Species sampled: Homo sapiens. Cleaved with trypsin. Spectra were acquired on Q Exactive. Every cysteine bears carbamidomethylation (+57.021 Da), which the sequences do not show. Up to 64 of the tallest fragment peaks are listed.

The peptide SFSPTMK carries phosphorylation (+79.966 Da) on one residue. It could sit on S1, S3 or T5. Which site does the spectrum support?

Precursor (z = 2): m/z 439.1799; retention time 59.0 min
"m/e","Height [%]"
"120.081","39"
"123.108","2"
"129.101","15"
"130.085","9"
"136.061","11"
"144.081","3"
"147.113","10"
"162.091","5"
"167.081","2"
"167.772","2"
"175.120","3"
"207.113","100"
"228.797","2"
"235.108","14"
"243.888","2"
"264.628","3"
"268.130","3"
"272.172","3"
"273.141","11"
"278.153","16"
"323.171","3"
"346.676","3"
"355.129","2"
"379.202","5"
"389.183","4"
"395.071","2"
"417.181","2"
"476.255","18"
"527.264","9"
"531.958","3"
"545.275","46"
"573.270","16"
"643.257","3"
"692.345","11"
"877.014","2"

Modification at S3 explains b2 at 235.108 and y5 at 643.257; modification at S1 does not. What is seen for y3 at 379.202 and y4 at 476.255 fits S3 and does not fit T5. The modified residue is S3: SFS[Phospho]PTMK.

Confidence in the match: confident
Annotation: 120.081 is imm F, 129.101 is y1-18, 130.085 is y1-17, 147.113 is y1, 207.113 is a2, 235.108 is b2, 273.141 is y5-98^2, 278.153 is y2, 346.676 is y6-98^2, 379.202 is y3, 476.255 is y4, 545.275 is y5-98, 643.257 is y5, 692.345 is y6-98